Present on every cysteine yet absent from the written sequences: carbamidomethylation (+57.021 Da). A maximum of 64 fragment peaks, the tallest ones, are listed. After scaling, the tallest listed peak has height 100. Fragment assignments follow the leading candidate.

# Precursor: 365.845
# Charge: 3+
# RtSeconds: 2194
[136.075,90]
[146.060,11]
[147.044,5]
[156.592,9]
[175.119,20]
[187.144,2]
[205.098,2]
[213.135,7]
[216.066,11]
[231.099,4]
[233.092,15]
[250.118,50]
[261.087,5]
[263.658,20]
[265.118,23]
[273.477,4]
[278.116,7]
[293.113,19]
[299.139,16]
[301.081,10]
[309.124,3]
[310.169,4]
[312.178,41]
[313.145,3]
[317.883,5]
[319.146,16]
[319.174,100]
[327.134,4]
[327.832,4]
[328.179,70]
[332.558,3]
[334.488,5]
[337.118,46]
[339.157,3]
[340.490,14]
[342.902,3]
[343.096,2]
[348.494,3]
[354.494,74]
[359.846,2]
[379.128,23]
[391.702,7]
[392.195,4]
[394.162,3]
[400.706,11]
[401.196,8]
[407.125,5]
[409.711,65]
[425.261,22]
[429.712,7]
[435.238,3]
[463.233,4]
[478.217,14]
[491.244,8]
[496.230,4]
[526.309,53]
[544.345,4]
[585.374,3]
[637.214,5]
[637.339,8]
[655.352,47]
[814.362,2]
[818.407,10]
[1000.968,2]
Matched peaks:
136.075	immonium Y
156.592	y_2²⁺
175.119	y_1
213.135	y_3²⁺
231.099	int ET
250.118	a_2
261.087	b_2-NH3
263.658	y_4²⁺
265.118	int YE-CO
273.477	y_6³⁺
278.116	b_2
293.113	int YE
299.139	int YY-CO
312.178	y_2
319.174	y_5-H2O²⁺
327.134	int YY
327.832	y_7³⁺
328.179	y_5²⁺
394.162	int YET
400.706	y_6-H2O²⁺
401.196	y_6-NH3²⁺
409.711	y_6²⁺
425.261	y_3
491.244	y_7²⁺
526.309	y_4
637.339	y_5-H2O
655.352	y_5
818.407	y_6
Plausible peptides:
#1 NYYETIHR (confident, 99%)
Modified residues: none
Calculated monoisotopic mass: 1094.5145 Da
Share of listed intensity explained: 69%
Bond coverage: 7 of 7
Protein's organism: Schizosaccharomyces pombe
Observed mass: 1094.513 Da
Residues whose order the peaks leave open: none

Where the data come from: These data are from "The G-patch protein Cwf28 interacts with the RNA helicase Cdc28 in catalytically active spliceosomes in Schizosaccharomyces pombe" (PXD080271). The sample is from Schizosaccharomyces pombe. Conditions of this sample: strain: h- cwf28-TAP::KanMX4; genotype: Cwf28 C-terminally TAP-tagged; material: tandem affinity purification eluate from cells; treatment: bait: Cwf28-TAP; medium: YE + 5S, 32 °C; extract: tandem affinity purification, tryptic digest. Enzymatic digestion was performed using trypsin. The fragmentation method was HCD, and the measurements were made on LTQ Orbitrap Elite.